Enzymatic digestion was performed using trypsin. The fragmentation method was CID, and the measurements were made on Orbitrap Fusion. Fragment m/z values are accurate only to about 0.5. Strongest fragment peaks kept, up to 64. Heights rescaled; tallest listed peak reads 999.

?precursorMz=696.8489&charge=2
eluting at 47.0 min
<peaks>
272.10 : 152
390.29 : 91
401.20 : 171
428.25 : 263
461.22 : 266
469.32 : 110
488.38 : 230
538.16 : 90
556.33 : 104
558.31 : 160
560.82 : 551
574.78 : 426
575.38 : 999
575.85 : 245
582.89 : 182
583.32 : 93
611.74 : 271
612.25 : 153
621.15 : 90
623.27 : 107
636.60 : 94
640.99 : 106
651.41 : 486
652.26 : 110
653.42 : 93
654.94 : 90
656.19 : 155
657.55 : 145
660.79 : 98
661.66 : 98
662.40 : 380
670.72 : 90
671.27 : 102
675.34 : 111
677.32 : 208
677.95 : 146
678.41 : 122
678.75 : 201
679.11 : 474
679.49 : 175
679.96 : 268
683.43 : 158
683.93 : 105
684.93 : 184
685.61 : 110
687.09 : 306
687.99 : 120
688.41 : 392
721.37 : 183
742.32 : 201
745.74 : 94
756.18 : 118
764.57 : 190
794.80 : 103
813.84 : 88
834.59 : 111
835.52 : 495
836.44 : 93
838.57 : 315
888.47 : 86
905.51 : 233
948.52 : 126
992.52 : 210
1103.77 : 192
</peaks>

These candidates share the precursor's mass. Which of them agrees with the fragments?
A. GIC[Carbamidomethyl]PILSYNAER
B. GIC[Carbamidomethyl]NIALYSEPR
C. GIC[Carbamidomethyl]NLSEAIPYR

Answer: B

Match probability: 0.90
Peak annotations: {"401.20": "y3", "428.25": "b4-NH3", "488.38": "y4", "558.31": "b5", "651.41": "y5", "652.26": "y5 iso1", "764.57": "y6", "835.52": "y7", "836.44": "y7 iso1", "888.47": "b8-NH3", "905.51": "b8", "948.52": "y8", "992.52": "b9"}